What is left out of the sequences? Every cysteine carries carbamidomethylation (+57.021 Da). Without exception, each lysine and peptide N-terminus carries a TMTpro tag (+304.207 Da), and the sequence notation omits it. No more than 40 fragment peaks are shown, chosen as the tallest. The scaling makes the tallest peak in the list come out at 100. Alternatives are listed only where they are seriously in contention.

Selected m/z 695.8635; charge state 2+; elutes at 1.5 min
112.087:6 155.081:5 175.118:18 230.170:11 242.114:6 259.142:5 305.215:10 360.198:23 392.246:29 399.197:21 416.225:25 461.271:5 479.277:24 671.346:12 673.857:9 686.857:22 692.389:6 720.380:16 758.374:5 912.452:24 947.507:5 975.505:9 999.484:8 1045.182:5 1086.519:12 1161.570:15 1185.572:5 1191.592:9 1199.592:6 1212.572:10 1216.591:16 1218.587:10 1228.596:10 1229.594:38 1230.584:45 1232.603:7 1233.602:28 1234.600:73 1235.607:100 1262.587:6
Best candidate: SSPGSPGTPGSR 99%
PTMs: only the fixed ones; Chemical formula: C51[13C]7H96N16[15N]2O21; Mass error: -3.5 ppm; Share of listed intensity explained: 36%; Cleavages seen: 6 of 11; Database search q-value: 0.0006; Protein: Microtubule-associated protein tau (MAPT, P10636); Protein positions: 515-526; Species: Homo sapiens; Neutral mass: 1389.712 Da; Termini: one end was not made by the enzyme
Interpreted peaks: 112.087 [R-NH3 immonium]; 175.118 [y1+]; 242.114 [internal SPG]; 305.215 [tag ion]; 392.246 [b1+]; 399.197 [y4-NH3+]; 416.225 [y4+]; 461.271 [b2-H2O+]; 479.277 [b2+]; 671.346 [y7+]; 686.857 [parent-H2O++]; 692.389 [a5+]; 720.380 [b5+]; 758.374 [y8+]; 912.452 [y10+]; 947.507 [a8+]; 975.505 [b8+]; 999.484 [y11+]

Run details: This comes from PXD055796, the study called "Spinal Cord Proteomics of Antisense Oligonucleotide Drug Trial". The sample was prepared from Homo sapiens. Conditions of this sample: run type: fraction series; material: spinal cord tissue; extract: high-pH reversed-phase peptide fraction; fraction: 56. Enzymatic digestion was performed using trypsin. Which instrument and fragmentation? Orbitrap Astral and HCD.